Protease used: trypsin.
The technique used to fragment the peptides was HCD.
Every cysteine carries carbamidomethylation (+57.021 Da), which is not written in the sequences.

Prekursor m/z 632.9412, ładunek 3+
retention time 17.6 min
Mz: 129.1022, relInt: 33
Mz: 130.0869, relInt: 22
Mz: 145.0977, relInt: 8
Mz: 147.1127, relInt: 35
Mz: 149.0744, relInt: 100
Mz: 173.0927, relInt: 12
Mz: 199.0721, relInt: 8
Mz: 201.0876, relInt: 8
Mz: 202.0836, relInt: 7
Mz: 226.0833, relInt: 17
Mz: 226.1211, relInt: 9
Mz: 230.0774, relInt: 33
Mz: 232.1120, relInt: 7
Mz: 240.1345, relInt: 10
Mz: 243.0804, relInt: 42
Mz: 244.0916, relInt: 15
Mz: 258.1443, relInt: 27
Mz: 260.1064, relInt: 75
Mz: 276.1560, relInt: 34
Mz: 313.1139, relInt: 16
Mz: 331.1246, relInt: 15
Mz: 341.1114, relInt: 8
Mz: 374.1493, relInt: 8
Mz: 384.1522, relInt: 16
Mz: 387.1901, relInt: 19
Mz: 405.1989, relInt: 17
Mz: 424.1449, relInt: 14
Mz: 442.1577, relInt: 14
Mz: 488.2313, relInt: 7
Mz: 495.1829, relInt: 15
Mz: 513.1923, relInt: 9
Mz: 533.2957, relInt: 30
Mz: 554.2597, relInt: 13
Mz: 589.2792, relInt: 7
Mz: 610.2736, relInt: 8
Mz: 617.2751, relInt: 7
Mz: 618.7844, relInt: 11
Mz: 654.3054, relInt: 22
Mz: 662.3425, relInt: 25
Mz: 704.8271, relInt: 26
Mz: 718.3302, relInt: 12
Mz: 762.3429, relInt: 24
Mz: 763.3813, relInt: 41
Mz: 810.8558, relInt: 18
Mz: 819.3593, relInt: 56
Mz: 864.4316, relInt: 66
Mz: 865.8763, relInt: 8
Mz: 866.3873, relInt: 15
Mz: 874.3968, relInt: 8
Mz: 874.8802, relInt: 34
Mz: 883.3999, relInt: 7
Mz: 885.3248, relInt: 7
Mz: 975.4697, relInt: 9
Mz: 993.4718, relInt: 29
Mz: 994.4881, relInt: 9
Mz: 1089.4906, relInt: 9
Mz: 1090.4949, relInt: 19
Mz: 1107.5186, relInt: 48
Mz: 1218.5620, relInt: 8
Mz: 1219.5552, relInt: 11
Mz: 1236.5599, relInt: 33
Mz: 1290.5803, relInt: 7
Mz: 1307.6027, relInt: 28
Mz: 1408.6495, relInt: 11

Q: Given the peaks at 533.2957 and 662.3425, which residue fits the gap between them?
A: Gap: 129.0468 | Match: glutamate (E) | Residue mass: 129.0426

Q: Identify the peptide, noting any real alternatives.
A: MQNDTAENETTEKEEK - 99%

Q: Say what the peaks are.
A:
y1-H2O	129.1022
y1-NH3	130.0869
int TA-CO	145.0977
y1	147.1127
int TA	173.0927
int AE	201.0876
int ND-CO	202.0836
int EN-H2O	226.0833
int ND	230.0774
a2	232.1120
b2-NH3	243.0804
int EN	244.0916
y2-H2O	258.1443
b2	260.1064
y2	276.1560
int NDT-H2O	313.1139
int NDT	331.1246
b3	374.1493
y3-H2O	387.1901
y3	405.1989
y8-H2O^2+	488.2313
y4	533.2957
y9^2+	554.2597
y10-NH3^2+	610.2736
y10^2+	618.7844
y11^2+	654.3054
y5	662.3425
y12^2+	704.8271
y13^2+	762.3429
y6	763.3813
y14-NH3^2+	810.8558
y14^2+	819.3593
y7	864.4316
y15-H2O^2+	874.3968
y15-NH3^2+	874.8802
y15^2+	883.3999
y8-H2O	975.4697
y8	993.4718
y9-H2O	1089.4906
y9-NH3	1090.4949
y9	1107.5186
y10-H2O	1218.5620
y10-NH3	1219.5552
y10	1236.5599
y11-NH3	1290.5803
y11	1307.6027
y12	1408.6495

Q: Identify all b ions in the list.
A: b2 and b3.

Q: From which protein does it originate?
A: Caldesmon (CALD1, Q05682), residues 137 to 152.